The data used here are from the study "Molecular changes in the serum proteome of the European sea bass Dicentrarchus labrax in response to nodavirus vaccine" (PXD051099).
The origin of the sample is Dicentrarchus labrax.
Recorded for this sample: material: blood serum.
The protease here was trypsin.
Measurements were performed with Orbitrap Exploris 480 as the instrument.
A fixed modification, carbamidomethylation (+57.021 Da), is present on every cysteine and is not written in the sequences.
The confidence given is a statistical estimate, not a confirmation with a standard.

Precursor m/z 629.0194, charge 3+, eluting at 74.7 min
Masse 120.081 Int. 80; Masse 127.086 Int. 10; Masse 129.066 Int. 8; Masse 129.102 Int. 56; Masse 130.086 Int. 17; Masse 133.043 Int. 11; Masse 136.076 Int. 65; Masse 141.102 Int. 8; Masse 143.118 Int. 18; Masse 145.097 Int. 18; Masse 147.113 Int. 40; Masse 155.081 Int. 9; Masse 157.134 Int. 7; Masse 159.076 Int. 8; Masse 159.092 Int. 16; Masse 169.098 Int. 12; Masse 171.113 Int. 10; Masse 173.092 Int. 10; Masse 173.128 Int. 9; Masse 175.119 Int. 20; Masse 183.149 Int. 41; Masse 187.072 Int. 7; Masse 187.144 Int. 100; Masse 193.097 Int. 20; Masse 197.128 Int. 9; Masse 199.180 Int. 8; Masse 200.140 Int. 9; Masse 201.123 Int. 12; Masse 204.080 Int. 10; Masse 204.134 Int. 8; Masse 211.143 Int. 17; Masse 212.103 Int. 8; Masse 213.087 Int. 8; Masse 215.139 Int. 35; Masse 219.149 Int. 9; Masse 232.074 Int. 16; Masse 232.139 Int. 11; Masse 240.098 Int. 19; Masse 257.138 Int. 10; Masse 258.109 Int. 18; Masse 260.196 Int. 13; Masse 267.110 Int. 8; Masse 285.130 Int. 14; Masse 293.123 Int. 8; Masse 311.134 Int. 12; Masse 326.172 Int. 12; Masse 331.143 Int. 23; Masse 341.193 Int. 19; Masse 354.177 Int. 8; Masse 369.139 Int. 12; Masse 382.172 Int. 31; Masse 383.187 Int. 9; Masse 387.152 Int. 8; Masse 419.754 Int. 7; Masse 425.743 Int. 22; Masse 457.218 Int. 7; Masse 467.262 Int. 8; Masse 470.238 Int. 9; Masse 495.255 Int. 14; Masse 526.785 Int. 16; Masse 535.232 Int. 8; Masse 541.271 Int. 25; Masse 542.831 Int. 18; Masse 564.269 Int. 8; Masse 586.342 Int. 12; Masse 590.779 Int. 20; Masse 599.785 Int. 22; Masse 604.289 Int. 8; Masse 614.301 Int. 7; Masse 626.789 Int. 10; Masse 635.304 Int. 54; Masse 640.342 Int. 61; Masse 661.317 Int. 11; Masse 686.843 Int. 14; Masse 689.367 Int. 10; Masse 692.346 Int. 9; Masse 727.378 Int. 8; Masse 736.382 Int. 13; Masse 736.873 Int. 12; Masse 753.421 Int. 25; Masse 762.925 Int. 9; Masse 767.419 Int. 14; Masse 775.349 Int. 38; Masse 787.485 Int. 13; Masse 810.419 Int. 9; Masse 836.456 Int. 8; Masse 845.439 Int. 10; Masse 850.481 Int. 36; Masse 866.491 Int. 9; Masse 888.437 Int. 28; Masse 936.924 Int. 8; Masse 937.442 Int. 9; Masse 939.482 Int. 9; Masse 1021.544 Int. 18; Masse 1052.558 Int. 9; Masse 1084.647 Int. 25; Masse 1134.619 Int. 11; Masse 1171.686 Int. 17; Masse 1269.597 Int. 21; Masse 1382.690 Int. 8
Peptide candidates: {"TLEQELSPTVVNKWLK": "probable, 90%"}
Chemical formula: C86H141N21O26; Calculated monoisotopic mass: 1884.0357 Da; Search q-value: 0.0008; Order not fixed by the main ion series: T1-L2, E3-L6, P8-V10, V11-W14
Explained peaks: a2 (187.144), y1-H2O (129.102), y1 (147.113), b2 (215.139), y9 (1084.647), y9 2+ (542.831), y10 (1171.686), y1-NH3 (130.086), Imm-W (159.092), y6 (787.485), y2 (260.196), b3-H2O (326.172), y10 2+ (586.342), y13-NH3 2+ (762.925), b2-H2O (197.128)